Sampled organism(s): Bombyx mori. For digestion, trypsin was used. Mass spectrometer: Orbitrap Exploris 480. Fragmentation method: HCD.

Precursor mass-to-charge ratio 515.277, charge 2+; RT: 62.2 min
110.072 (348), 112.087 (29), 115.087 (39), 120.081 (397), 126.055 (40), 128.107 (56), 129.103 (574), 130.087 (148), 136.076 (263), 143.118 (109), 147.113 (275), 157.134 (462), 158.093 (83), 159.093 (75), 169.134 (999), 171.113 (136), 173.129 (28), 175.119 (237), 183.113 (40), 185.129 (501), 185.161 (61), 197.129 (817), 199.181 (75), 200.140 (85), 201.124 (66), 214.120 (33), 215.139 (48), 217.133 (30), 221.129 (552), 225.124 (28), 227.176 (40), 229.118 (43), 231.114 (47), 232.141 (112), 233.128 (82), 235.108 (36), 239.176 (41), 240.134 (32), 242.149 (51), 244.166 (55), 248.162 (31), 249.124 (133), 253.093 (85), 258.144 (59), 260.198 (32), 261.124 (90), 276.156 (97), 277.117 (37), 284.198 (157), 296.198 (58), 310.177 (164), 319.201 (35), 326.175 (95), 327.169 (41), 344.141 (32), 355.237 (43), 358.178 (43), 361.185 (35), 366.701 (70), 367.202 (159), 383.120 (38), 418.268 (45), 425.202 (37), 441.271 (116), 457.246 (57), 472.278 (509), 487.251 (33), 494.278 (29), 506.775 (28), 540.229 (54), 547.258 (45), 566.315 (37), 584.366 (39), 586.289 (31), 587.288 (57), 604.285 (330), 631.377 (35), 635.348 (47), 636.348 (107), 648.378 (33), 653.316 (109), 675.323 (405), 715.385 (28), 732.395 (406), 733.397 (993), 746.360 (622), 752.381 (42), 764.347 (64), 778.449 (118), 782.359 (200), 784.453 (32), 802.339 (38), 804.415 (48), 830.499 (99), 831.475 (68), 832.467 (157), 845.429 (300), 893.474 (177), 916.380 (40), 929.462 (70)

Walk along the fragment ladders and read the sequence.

Since the precursor at m/z 515.277 has charge 2+, its neutral mass is 1028.539 Da.

Reading from the C-terminal end, the y series starts at water plus a proton (19.018):
y1 175.119: +156.101 = R
y2 232.141: +57.022 = G
y3 361.185: +129.044 = E
y4 547.258: +186.073 = W
y5 604.285: +57.027 = G
y6 675.323: +71.038 = A
y7 746.360: +71.037 = A
y8 845.429: +99.069 = V
Difference between MH+ and the last y ion: 184.12 = a gap consistent with A + L/I

From a start of one proton (1.007), the b ions read from the N-terminal end:
b2 185.129: +184.122 = a gap consistent with A + L/I
b3 284.198: +99.069 = V
b4 355.237: +71.039 = A

The steps fix <gap 184.122>VAAGWEGR, where a mass stands for residues that they leave open.

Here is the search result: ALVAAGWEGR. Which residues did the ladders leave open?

184.122 = AL (calculated 184.121)
Its calculated mass is 1028.540 Da, and the precursor gives 1028.539.

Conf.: confident, 99%
Fragment ions:
- immonium R-NH3, 112.087
- a2, 157.134
- y1-NH3, 158.093
- immonium W, 159.093
- y1, 175.119
- b2, 185.129
- y2, 232.141
- internal VAA, 242.149
- b3, 284.198
- b4, 355.237
- y3, 361.185
- y4, 547.258
- y5, 604.285
- y6, 675.323
- y7, 746.360
- y8, 845.429
Probable co-eluting peptide: TFEIDDYK (2+, m/z 515.74): y1 147.113, b2 249.124, y2 310.177, y3 425.202, y4 540.229, y5 653.316, y6 782.359